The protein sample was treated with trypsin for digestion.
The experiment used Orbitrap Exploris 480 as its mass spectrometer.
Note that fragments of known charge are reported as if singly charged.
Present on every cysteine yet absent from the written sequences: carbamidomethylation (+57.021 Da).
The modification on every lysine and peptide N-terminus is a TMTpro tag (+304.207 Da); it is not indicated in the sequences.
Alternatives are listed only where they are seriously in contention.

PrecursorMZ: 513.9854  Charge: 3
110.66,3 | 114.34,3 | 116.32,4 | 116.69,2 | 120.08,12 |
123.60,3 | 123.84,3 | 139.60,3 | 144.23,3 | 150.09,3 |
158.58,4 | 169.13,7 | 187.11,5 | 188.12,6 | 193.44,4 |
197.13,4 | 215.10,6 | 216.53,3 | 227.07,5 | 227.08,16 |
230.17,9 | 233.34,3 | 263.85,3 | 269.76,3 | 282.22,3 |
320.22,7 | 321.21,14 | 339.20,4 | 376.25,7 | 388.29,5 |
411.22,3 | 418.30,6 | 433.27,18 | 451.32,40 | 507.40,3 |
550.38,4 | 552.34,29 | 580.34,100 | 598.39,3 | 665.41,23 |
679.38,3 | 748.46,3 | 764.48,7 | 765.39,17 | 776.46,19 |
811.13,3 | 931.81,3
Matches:
  AGFPVVDVK | very high
PTMs: only the fixed ones
Chemical formula: C60[13C]14H120N12[15N]4O18
Calculated mass: 1538.9318 Da
Error: +1.7 ppm
Share of listed intensity explained: 65%
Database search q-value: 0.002
Precursor neutral mass: 1538.934 Da
Order not fixed by the main ion series: P4-V5
Labelled peaks: y(1)+ = 451.32, y(2)+ = 550.38, y(3)+ = 665.41, y(4)+ = 764.48, b(1)+ = 376.25, b(2)+ = 433.27, b(3)+ = 580.34, b(5)+ = 776.46, a(3)+ = 552.34, a(5)+ = 748.46, int. PV-CO = 169.13, int. VD-CO = 187.11, int. PV = 197.13, int. VD = 215.10, int. PVVD = 411.22, imm. F = 120.08